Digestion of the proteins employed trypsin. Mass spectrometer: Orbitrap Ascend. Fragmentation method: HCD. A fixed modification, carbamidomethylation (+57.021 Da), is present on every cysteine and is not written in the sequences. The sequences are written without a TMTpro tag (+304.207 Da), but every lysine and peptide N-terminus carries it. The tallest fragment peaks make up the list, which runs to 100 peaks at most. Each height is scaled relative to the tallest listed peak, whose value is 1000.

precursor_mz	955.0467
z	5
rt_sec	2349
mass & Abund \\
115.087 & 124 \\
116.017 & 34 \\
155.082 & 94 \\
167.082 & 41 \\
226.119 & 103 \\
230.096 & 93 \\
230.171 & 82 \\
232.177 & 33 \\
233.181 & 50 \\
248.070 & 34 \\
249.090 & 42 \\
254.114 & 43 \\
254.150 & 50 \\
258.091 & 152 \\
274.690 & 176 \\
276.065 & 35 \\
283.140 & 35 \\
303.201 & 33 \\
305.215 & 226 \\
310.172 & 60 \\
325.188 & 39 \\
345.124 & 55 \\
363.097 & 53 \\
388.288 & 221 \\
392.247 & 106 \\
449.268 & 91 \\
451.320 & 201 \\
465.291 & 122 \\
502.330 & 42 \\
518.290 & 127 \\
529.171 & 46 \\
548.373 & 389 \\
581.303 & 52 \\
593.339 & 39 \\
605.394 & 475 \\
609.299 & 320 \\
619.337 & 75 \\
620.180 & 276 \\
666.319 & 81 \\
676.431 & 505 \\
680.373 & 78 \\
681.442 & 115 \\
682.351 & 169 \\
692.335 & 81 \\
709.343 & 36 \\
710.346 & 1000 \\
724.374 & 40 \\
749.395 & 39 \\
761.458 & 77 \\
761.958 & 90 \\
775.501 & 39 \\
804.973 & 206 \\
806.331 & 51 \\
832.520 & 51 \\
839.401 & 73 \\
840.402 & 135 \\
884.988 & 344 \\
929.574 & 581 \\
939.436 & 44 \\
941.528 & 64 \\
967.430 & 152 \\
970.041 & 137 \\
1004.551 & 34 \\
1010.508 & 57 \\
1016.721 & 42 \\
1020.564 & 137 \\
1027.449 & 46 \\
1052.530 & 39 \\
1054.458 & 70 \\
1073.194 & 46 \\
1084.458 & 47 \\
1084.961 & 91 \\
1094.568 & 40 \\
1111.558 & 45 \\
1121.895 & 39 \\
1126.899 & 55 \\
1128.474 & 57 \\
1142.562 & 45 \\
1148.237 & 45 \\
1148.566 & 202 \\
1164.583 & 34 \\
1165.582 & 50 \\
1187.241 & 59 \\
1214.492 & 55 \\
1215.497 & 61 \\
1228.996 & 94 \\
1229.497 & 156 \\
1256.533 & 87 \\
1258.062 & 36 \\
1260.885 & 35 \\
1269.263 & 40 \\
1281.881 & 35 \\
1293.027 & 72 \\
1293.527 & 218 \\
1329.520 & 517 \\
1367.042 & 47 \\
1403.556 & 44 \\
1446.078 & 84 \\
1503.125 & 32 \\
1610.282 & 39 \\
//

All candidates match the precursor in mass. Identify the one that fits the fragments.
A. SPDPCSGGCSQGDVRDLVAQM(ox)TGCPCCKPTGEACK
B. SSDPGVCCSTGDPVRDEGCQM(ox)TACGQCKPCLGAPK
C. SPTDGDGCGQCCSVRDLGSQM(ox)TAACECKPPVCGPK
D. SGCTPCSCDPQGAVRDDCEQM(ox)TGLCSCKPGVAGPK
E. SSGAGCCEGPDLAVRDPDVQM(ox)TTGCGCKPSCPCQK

D; SGCTPCSCDPQGAVRDDCEQM(ox)TGLCSCKPGVAGPK. Series b and y, matched ions: 2 for A, 6 for B, 8 for C, 30 for D and 2 for E.

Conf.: 0.99
Annotation: 155.082 is internal PG; 226.119 is internal PQ; 230.096 is internal PC-CO; 248.070 is internal CS; 249.090 is internal M(ox)T; 254.150 is internal PGV; 258.091 is internal PC; 274.690 is y2++; 276.065 is internal CD; 283.140 is internal PQG; 303.201 is y3++; 305.215 is whole tag; 325.188 is internal PGVA; 345.124 is internal PCS; 363.097 is internal SCD; 392.247 is b1; 449.268 is b2; 451.320 is y1; 465.291 is y7++; 548.373 is y2; 581.303 is a3; 593.339 is internal CK; 605.394 is y3; 609.299 is b3; 620.180 is internal PCSCD; 676.431 is y4; 680.373 is internal SCK; 681.442 is y8++; 682.351 is a4; 692.335 is b4-H2O; 710.346 is b4; 761.458 is y9++; 761.958 is y9++ iso1; 775.501 is y5; 804.973 is y10++; 832.520 is y6; 840.402 is internal CSCK; 884.988 is y11++; 929.574 is y7; 939.436 is a6; 941.528 is y12++; 967.430 is b6; 970.041 is y13++; 1020.564 is y14++; 1054.458 is b7; 1073.194 is y24+++; 1084.458 is b17++; 1084.961 is b17++ iso1; 1148.237 is y26+++; 1214.492 is b8; 1215.497 is b8 iso1; 1228.996 is b19++; 1229.497 is b19++ iso1; 1293.027 is b20++; 1329.520 is b9